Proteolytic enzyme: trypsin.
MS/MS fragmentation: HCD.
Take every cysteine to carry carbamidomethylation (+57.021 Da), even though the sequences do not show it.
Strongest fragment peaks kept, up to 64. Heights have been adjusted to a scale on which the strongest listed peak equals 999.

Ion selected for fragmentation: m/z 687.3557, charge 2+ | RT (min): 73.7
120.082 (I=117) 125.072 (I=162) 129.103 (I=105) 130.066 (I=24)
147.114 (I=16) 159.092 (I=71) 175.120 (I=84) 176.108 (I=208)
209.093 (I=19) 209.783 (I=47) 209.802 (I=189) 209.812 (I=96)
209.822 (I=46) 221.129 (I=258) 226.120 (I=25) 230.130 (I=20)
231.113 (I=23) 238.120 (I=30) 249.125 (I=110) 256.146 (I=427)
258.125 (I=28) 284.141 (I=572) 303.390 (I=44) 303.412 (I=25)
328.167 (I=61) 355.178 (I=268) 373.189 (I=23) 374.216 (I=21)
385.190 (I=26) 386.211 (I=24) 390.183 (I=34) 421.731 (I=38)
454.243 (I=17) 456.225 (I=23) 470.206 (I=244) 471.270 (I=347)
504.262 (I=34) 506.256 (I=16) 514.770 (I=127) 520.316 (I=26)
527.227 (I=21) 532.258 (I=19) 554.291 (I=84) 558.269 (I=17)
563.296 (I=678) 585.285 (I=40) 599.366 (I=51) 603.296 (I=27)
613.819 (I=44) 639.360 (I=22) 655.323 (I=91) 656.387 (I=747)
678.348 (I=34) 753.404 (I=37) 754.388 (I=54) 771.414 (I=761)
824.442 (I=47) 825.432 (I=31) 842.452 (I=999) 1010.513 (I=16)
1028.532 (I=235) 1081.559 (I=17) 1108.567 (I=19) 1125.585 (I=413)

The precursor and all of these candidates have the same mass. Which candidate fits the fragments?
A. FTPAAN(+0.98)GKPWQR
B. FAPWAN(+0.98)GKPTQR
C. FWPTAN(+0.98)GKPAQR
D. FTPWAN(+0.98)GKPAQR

Candidate D. Matching b and y ions: 9 for A, 2 for B, 12 for C and 17 for D.

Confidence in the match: 0.99
Marked peaks:
120.082  F immonium
159.092  W immonium
175.120  y1
221.129  a2
230.130  internal WA-CO
231.113  b2-H2O
249.125  b2
256.146  internal PW-CO
258.125  internal WA
284.141  internal PW
328.167  b3-H2O
355.178  internal PWA
374.216  y3
385.190  internal TPW
386.211  y7^2
421.731  y8^2
454.243  y4-NH3
456.225  internal TPWA
470.206  internal PWAN(+0.98)
471.270  y4
504.262  a4
506.256  y9-NH3^2
514.770  y9^2
527.227  internal PWAN(+0.98)G
532.258  b4
563.296  y10^2
585.285  b5-H2O
599.366  y5
603.296  b5
613.819  y11^2
639.360  y6-NH3
655.323  internal PWAN(+0.98)GK
656.387  y6
678.348  precursor-H2O^2
754.388  y7-NH3
771.414  y7
825.432  y8-NH3
842.452  y8
1028.532  y9
1108.567  y10-NH3
1125.585  y10